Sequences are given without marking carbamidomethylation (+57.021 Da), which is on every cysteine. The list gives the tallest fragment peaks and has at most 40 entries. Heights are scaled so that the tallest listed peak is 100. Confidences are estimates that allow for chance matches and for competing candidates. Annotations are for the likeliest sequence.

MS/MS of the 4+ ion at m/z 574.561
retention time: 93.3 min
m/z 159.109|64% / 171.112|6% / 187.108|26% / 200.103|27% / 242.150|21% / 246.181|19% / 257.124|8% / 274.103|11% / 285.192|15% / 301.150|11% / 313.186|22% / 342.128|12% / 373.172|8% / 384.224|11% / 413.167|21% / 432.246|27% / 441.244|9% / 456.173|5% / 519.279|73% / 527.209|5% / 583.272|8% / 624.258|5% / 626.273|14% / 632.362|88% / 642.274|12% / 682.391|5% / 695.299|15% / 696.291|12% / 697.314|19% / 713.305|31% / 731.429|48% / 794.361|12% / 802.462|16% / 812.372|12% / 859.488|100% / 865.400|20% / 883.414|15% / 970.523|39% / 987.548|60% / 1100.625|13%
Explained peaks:
- 859.49: y9
- 632.36: y6
- 519.28: y5
- 987.55: y10
- 731.43: y7
- 970.52: y10-17
- 713.31: b7
- 432.25: y4
- 200.10: internal-GAA
- 187.11: b2
- 313.19: internal-AIQ
- 413.17: internal-PDEA
- 242.15: internal-IQ
- 865.40: b9-18
- 246.18: y2
- 802.46: y8
- 883.41: b9
- 695.30: b7-18
- 1100.63: y11
- 642.27: b6
- 794.36: b8-18
- 812.37: b8
- 342.13: internal-PDE
- 696.29: b7-17
- 301.15: b3
- 274.10: internal-SGE
- 384.22: internal-AAIQ
- 583.27: internal-PDEAVA
- 373.17: internal-SGEV
- 257.12: internal-QGA
- 171.11: internal-AV
- 456.17: internal-NPDE
- 624.26: b6-18
Candidate peptides:
1. SVNPDEAVAIGAAIQGAVLSGEVK (0.99)
Modified residues: none | Monoisotopic mass: 2294.2118 Da | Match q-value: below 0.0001 | Measured neutral mass: 2294.215 Da | Residues the ladder does not order: S1-V2, P4-E6, I10-A13, G21-E22, V23-K24

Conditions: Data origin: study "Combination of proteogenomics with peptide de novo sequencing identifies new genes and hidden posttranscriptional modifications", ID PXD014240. Sample from Sordaria macrospora. The sample: strain: R19027 (wild type); genotype: wild type; genome: PRJNA391581; material: mycelium; time: 7 days; medium: BMM liquid medium; method: trypsin digestion, pH 8. The protein sample was treated with trypsin for digestion.